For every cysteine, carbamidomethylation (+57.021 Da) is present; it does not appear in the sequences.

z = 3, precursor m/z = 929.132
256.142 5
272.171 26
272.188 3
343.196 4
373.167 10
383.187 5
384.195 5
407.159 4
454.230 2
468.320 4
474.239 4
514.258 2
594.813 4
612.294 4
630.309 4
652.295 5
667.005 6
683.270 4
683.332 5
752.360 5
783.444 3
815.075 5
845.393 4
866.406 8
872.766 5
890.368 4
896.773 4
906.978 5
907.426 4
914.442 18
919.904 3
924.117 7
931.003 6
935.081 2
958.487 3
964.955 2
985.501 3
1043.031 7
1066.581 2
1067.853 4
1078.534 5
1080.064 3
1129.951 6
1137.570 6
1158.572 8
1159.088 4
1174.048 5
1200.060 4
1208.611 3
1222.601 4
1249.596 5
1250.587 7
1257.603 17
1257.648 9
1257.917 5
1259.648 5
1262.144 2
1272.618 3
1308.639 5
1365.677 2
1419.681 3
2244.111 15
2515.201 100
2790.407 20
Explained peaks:
- 272.171: y2
- 914.442: y15(2+)
- 1043.031: y18(2+)
- 1272.618: y23(2+)
- 343.196: b4
- 630.309: b7
- 845.393: b10
- 958.487: b11
- 1078.534: b21(2+)
- 1257.603: b24(2+)
- 454.230: b5-H2O
- 612.294: b7-H2O
- 683.332: b8-H2O
Sequence: VAATEASASGIHWTFAPMVDISRDPR (highly likely)
Modified residues: none | Calculated monoisotopic mass: 2784.3653 Da | Explained intensity: 22% | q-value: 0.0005 | Neutral mass: 2784.374 Da

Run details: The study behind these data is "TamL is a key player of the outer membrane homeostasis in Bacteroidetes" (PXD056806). The analysed material came from Flavobacterium johnsoniae. The sample: medium: CYE medium. The proteins had been digested by trypsin. The instrument in this experiment was timsTOF Pro.